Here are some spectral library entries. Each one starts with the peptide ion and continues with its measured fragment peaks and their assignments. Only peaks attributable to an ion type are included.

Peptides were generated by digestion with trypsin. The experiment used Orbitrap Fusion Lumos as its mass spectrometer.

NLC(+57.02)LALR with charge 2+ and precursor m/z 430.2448
<pre>
133.043 -- 77 Imm-C(cam),
157.133 -- 20 int(LA-CO),
175.119 -- 195 y1,
185.129 -- 27 int(LA),
200.139 -- 576 a2,
211.108 -- 20 b2-NH3,
228.134 -- 72 b2,
246.127 -- 77 int(LC(+57.02)-CO),
271.176 -- 62 y2-NH3,
274.121 -- 76 int(LC(+57.02)),
288.203 -- 73 y2,
316.682 -- 19 y5++,
342.213 -- 50 y3-NH3,
345.159 -- 110 int(C(+57.02)LA),
359.239 -- 202 y3,
371.137 -- 11 b3-NH3,
388.165 -- 46 b3,
455.297 -- 18 y4-NH3,
458.242 -- 11 int(LC(+57.02)LA),
472.323 -- 386 y4,
615.328 -- 64 y5-NH3,
632.354 -- 999 y5,
745.439 -- 62 y6
</pre>
Match probability: 99%

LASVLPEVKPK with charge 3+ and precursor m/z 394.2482
<pre>
129.102 -- 216 y1-H2O,
147.113 -- 32 y1,
157.133 -- 264 a2,
159.076 -- 25 int(AS),
159.112 -- 288 int(SV-CO),
185.128 -- 127 b2,
187.107 -- 209 int(SV),
199.107 -- 57 int(PE-CO),
226.154 -- 72 y2-H2O,
227.102 -- 257 int(PE),
228.170 -- 135 int(VK),
240.134 -- 235 int(ASV-H2O),
244.165 -- 199 y2,
254.148 -- 103 b3-H2O,
258.146 -- 41 int(ASV),
272.160 -- 36 b3,
300.191 -- 23 int(SVL),
325.224 -- 44 int(VKP),
326.170 -- 298 int(PEV),
343.234 -- 27 a4,
353.218 -- 45 b4-H2O,
357.211 -- 32 int(EVK),
371.228 -- 25 b4,
372.260 -- 92 y3,
439.254 -- 27 int(VLPE),
454.265 -- 158 int(PEVK),
471.327 -- 129 y4,
551.317 -- 17 int(PEVKP),
582.357 -- 34 y5-H2O,
600.371 -- 116 y5,
679.409 -- 17 y6-H2O,
697.422 -- 999 y6,
810.507 -- 130 y7
</pre>
Match probability: 99%